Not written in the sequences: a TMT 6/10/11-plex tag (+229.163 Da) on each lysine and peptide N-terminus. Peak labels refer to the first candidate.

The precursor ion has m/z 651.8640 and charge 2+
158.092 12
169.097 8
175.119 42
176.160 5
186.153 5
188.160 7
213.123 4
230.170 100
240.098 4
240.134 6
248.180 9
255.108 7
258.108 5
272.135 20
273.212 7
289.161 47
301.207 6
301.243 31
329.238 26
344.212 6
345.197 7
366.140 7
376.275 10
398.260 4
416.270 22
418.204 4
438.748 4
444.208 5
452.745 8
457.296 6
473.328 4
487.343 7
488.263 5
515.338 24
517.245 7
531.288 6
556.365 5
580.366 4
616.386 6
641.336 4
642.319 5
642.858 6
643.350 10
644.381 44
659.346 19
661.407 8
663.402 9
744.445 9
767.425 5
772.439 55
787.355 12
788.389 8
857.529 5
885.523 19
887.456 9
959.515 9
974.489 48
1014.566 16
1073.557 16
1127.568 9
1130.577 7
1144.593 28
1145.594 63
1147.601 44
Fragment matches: y1-NH3+ 158.092, y1+ 175.119, whole tag 230.170, internal EQ-H2O 240.098, internal EQ 258.108, y2-NH3+ 272.135, y2+ 289.161, a1+ 301.243, b1+ 329.238, b2-H2O+ 398.260, b2+ 416.270, y3+ 418.204, internal SVEQ 444.208, a3+ 487.343, b3+ 515.338, y4+ 531.288, a4+ 616.386, y5-H2O+ 641.336, y5-NH3+ 642.319, p-H2O++ 642.858, p-NH3++ 643.350, b4+ 644.381, y5+ 659.346, a5+ 744.445, b5+ 772.439, y6+ 788.389, a6+ 857.529, b6+ 885.523, y7+ 887.456, y8+ 974.489, b7+ 1014.566
Candidate peptides:
  VSVEQLENR 0.99
Molecular formula: C52[13C]4H96N15[15N]O19 | Calculated mass: 1301.7142 Da | Error: -0.6 ppm | Intensity explained: 64% | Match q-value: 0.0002 | Precursor neutral mass: 1301.713 Da

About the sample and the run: Species: Drosophila melanogaster. The sample: run type: fraction series; strain: w1118; material: thorax (skeletal muscle), male; mixed conditions: age 1 week and 8 weeks; fraction: 10. Proteins were proteolysed with trypsin. Instrument used: Orbitrap Fusion. Fragmentation used: HCD.